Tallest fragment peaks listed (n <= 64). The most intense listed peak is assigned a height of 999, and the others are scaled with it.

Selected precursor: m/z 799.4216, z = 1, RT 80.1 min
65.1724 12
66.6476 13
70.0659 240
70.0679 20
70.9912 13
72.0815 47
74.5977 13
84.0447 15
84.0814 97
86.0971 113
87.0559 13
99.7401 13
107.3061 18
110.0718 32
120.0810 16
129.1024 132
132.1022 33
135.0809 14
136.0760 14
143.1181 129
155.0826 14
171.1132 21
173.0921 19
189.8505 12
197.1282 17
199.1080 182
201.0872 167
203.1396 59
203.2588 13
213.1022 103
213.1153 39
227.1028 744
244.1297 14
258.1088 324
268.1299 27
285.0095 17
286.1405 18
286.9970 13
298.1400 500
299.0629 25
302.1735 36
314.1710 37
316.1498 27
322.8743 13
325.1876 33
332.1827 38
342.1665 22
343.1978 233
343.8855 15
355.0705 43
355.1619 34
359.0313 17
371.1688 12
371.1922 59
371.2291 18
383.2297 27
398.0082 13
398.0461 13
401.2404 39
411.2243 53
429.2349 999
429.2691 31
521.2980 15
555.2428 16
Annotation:
| m/z | ion |
|---|---|
| 70.0659 | imm P |
| 84.0447 | imm E-18 |
| 86.0971 | imm L/I |
| 132.1022 | y1 |
| 143.1181 | internal-GI-28 |
| 171.1132 | internal-GI |
| 173.0921 | a2 |
| 199.1080 | internal-PE-28 |
| 201.0872 | b2 |
| 203.1396 | y2 |
| 227.1028 | internal-PE |
| 258.1088 | b3 |
| 298.1400 | internal-PEA |
| 314.1710 | y3-18 |
| 332.1827 | y3 |
| 343.1978 | a4 |
| 371.1922 | b4 |
| 411.2243 | y4-18 |
| 429.2349 | y4 |
Interpretation: AEGIPEAL
How sure: 99%
Competing matches: n/a
Modifications: none
Elemental formula: C35H58N8O13
Calculated monoisotopic mass: 798.4123 Da
Intensity explained: 77%
Bond coverage: 6 of 7
From protein: ATP-citrate synthase (ACLY, P53396)
Position in protein: 598-605

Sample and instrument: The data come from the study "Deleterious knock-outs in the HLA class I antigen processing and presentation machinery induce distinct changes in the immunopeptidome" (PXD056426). Organism of origin: Homo sapiens. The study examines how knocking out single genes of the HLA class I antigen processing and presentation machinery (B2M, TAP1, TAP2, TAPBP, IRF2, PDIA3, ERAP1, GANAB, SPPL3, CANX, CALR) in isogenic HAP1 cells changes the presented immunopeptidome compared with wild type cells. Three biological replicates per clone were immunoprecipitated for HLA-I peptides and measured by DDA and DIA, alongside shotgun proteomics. Sample details: strain: HAP1; material: cultured cells; extract: HLA class I immunopeptides (W6/32 immunoprecipitation). Keep in mind that nobody digested this sample with a protease before measuring it. The peptide ions were fragmented by HCD; the mass spectrometer was Q Exactive HF.